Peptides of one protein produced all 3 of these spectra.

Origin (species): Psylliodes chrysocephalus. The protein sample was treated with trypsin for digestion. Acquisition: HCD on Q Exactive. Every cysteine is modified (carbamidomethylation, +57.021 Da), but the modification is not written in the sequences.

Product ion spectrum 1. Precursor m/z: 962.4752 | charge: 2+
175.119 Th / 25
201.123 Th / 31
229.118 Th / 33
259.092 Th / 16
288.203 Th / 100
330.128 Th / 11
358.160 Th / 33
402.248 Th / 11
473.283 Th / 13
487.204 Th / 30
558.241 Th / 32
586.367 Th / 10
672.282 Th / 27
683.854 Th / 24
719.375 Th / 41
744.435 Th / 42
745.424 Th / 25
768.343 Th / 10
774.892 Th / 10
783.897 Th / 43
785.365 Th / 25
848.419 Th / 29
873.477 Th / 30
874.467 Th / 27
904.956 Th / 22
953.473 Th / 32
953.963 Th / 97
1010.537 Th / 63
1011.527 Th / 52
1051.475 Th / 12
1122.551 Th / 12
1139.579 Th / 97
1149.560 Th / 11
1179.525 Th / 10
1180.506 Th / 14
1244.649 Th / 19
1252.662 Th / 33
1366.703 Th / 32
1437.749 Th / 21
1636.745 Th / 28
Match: DLEEANIQ[Deamidated]HEGTLANLR
Conf.: fairly confident
Other contenders: none close
Fragment matches: y(1) = 175.119, a(2) = 201.123, b(2) = 229.118, internal EE = 259.092, y(2) = 288.203, internal EEA = 330.128, b(3) = 358.160, y(3) = 402.248, y(4) = 473.283, b(4) = 487.204, b(5) = 558.241, y(5) = 586.367, b(6) = 672.282, y(12)++ = 683.854, y(13)++ = 719.375, y(7) = 744.435, b(7)-NH3 = 768.343, y(14)-H2O++ = 774.892, y(14)++ = 783.897, b(7) = 785.365, y(15)++ = 848.419, y(8) = 873.477, y(16)++ = 904.956, precursor-H2O++ = 953.473, precursor-NH3++ = 953.963, y(9) = 1010.537, b(9) = 1051.475, y(10)-NH3 = 1122.551, y(10) = 1139.579, b(10) = 1180.506, y(11) = 1252.662, y(12) = 1366.703, y(13) = 1437.749, b(15) = 1636.745

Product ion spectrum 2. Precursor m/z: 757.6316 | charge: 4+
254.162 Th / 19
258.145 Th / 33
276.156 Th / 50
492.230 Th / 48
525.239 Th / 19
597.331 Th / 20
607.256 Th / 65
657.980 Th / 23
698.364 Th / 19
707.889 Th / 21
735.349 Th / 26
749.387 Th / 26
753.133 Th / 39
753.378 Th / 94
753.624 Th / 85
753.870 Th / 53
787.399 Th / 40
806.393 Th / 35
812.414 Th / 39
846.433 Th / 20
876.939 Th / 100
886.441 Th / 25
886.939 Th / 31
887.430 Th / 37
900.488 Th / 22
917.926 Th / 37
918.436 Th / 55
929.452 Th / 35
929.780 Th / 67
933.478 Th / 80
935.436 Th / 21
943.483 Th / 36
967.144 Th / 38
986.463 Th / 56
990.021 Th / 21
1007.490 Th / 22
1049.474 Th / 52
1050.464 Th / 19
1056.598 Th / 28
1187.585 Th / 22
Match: KLETELQTLHSDLDELLNEAKN[Deamidated]SEEK
Conf.: confident
Other contenders: none close
Fragment matches: y(2)-H2O = 258.145, y(2) = 276.156, y(4) = 492.230, y(9)++ = 525.239, b(10)++ = 597.331, y(5) = 607.256, y(17)+++ = 657.980, b(12)++ = 698.364, y(6) = 735.349, precursor-H2O++++ = 753.133, precursor-NH3++++ = 753.378, precursor-NH3++++ isotope = 753.624, precursor-NH3++++ 2nd isotope = 753.870, y(7) = 806.393, b(14)++ = 812.414, b(15)++ = 876.939, y(23)+++ = 886.441, y(16)++ = 917.926, y(24)+++ = 929.452, y(24)+++ isotope = 929.780, b(16)++ = 933.478, y(8) = 935.436, y(25)+++ = 967.144, y(17)++ = 986.463, b(17)++ = 990.021, y(9) = 1049.474, b(9) = 1056.598

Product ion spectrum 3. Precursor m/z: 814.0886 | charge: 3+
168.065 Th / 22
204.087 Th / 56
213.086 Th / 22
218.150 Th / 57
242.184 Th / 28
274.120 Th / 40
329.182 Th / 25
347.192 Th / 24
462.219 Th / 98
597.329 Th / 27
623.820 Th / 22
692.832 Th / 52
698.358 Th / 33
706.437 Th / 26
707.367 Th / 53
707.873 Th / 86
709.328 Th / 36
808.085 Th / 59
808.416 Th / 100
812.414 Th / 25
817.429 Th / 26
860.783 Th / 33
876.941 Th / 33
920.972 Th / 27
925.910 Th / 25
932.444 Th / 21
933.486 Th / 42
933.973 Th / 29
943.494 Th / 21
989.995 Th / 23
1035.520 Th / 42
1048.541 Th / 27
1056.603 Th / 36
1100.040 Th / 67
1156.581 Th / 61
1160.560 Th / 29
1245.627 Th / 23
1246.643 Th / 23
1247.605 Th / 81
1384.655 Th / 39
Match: KLETELQTLHSDLDELLN[Deamidated]EAK
Conf.: confident
Other contenders: none close
Fragment matches: y(2) = 218.150, b(2) = 242.184, y(3)-H2O = 329.182, y(3) = 347.192, y(4) = 462.219, b(10)++ = 597.329, y(12)++ = 692.832, b(12)++ = 698.358, precursor-H2O+++ = 808.085, precursor-NH3+++ = 808.416, b(14)++ = 812.414, y(7) = 817.429, b(15)++ = 876.941, y(8) = 932.444, b(16)++ = 933.486, b(8) = 943.494, y(18)++ = 1035.520, b(9) = 1056.603, y(19)++ = 1100.040, y(20)++ = 1156.581, y(10) = 1160.560, y(11) = 1247.605, y(12) = 1384.655

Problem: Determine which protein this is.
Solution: Myosin heavy chain, muscle (PSYICH_LOCUS1747, A0A9P0CBR1).